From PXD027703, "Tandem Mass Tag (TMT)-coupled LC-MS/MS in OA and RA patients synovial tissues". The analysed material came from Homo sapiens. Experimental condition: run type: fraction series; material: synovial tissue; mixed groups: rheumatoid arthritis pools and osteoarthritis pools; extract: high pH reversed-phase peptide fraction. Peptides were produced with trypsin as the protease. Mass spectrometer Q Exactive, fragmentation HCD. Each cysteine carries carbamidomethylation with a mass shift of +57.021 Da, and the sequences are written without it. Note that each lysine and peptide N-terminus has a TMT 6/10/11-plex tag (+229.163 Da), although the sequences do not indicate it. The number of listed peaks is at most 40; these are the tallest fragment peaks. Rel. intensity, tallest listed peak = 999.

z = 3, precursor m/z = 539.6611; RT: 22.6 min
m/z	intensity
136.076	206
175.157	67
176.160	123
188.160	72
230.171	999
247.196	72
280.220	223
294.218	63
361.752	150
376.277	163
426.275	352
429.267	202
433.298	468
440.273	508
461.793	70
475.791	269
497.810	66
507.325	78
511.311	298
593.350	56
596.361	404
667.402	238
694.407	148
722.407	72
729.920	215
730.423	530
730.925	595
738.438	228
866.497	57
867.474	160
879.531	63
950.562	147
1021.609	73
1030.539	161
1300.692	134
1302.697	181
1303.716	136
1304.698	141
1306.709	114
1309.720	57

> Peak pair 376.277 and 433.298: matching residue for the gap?
For a gap of 57.021, the match is glycine (G), with residue mass 57.021.

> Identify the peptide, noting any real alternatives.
{"KYEAAYGK": "99%"}

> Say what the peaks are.
| m/z | ion |
|---|---|
| 376.277 | y1 +K |
| 433.298 | y2 +G |
| 596.361 | y3 +Y |
| 667.402 | y4 +A |
| 738.438 | y5 +A |
| 867.474 | y6 +E |
| 1030.539 | y7 +Y |
| 294.218 | b1++ +K |
| 879.531 | b3 +YE |
| 440.273 | b3++ |
| 950.562 | b4 +A |
| 475.791 | b4++ |
| 1021.609 | b5 +A |
| 511.311 | b5++ |
| 136.076 | immonium Y |
| 230.171 | whole tag |

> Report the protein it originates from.
Trifunctional enzyme subunit alpha, mitochondrial (HADHA, P40939), residues 735 to 742.

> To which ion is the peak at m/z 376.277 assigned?
The peak at m/z 376.277 comes from y1, that is, the last residue (K), charge 1+.

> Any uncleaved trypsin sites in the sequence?
The sequence shows 1: after K1.